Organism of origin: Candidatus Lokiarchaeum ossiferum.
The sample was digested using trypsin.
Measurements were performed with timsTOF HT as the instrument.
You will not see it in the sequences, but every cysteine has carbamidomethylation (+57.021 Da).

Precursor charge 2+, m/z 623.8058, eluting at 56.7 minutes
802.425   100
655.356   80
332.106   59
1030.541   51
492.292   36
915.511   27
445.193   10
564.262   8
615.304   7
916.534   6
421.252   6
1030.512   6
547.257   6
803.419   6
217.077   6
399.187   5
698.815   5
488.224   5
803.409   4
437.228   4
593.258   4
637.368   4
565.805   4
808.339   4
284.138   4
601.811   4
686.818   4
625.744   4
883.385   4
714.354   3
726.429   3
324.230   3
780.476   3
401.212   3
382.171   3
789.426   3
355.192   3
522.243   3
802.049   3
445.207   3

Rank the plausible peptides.
SEDLFYAFVR
Conf.: firm

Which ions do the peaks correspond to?
b3+: 332.106
y3+: 421.252
b4+: 445.193
y4+: 492.292
prec-NH3++: 615.304
y5+: 655.356
y6+: 802.425
b7-H2O+: 808.339
y7+: 915.511
y8+: 1030.541

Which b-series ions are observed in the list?
b3 and b4.